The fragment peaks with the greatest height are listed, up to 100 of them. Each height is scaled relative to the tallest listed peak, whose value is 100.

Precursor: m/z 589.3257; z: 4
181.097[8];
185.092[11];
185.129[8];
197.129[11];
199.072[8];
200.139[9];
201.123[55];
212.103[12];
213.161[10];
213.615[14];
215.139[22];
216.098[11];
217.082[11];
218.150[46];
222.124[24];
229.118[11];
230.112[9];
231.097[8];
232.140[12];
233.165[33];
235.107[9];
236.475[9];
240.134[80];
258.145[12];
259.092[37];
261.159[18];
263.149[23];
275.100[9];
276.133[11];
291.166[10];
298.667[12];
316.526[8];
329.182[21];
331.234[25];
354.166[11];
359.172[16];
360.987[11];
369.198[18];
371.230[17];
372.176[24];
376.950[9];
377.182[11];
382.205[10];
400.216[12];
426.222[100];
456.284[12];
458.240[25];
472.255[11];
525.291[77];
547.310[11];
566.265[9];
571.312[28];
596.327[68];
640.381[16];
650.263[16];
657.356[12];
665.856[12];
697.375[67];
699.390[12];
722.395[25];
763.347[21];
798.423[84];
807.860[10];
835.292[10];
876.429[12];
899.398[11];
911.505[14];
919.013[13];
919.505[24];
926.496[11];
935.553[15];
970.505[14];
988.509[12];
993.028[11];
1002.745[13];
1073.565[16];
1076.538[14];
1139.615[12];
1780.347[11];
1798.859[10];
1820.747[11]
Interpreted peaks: 185.13: internal-AL, 197.13: internal-IT-H2O, 213.62: y4 2+, 215.14: internal-IT, 229.12: internal-DL, 232.14: y2, 233.17: internal-LF-CO, 240.13: b2-H2O, 258.15: b2, 261.16: internal-LF, 263.15: y5 2+, 298.67: y6 2+, 329.18: internal-TAVG, 369.20: y3, 371.23: b3, 426.22: y4, 456.28: internal-LKVD, 525.29: y5, 596.33: y6, 665.86: b13 2+, 697.38: y7, 722.40: b14 2+, 798.42: y8, 911.51: y9, 970.51: b10-H2O, 988.51: b10, 1139.62: y11
Best hit: EKLFGGGDALKVDLITTAVGHGR, confident, 99%
PTMs: none
Mass error: -0.7 ppm
Share of listed intensity explained: 50%
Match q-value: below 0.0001
Measured neutral mass: 2353.274 Da
Order not fixed by the main ion series: E1-K2, F4-L10, K11-V12, G22-R23
Another precursor seems to contribute: SLSQIYAQLIDDESGK (3+, m/z 589.63): 201.12: b2, 291.17: y3, 650.26: y6, 763.35: y7, 876.43: y8

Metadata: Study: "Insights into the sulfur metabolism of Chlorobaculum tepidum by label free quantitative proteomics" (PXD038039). The sample was taken from Chlorobaculum tepidum TLS. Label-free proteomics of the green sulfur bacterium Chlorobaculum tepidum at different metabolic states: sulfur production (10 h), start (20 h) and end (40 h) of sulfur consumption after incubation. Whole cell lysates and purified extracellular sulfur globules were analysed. Sample details: material: whole cell lysate; time: 20 hours post incubation. Digest: trypsin. Fragmentation = HCD.